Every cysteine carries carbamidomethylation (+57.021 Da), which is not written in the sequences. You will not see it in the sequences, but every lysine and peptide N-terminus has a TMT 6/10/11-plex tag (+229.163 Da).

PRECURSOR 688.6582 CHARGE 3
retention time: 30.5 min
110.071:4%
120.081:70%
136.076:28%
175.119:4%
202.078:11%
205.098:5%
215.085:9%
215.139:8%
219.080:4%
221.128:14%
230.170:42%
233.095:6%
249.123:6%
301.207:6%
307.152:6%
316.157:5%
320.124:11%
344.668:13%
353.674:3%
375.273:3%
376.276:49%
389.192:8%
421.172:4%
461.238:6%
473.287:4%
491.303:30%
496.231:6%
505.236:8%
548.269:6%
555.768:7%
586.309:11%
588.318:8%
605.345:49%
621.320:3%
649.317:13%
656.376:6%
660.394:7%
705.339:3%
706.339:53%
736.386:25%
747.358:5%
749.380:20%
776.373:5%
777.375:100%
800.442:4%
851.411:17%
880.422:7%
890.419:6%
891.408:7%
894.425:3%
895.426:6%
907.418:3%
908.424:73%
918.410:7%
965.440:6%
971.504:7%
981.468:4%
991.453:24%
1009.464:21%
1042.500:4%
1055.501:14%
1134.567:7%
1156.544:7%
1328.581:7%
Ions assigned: imm F 120.081, internal FG 205.098, internal MT-H2O 215.085, internal TF-CO 221.128, cleaved tag 230.170, internal MT 233.095, internal TF 249.123, b1 301.207, internal FGD 320.124, y1 376.276, internal TFGD 421.172, b2 461.238, y2-H2O 473.287, y2 491.303, b3 548.269, y3-NH3 588.318, y3 605.345, a4 621.320, b4 649.317, b5 706.339, y4 736.386, a6 749.380, b6 777.375, y5 851.411, a7 880.422, y6-NH3 891.408, b7 908.424, a8 981.468, b8-H2O 991.453, b8 1009.464, y7 1055.501, b11 1328.581
Peptide call: ACSTGAMTFGDMNDK
Assignment confidence: 99%
Formula: C79[13C]8H140N20[15N]2O29S3
Monoisotopic mass: 2062.9528 Da
Matched intensity: 77%
Bond coverage: 13 of 14
Residues whose order the peaks leave open: F9-G10

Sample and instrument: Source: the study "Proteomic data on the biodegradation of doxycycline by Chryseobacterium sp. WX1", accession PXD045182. Source species: Chryseobacterium sp. P567. Recorded for this sample: strain: WX1; material: cells; time: 24 h; medium: doxycycline degradation medium. Protease: trypsin. These are HCD spectra acquired on Orbitrap Exploris 480.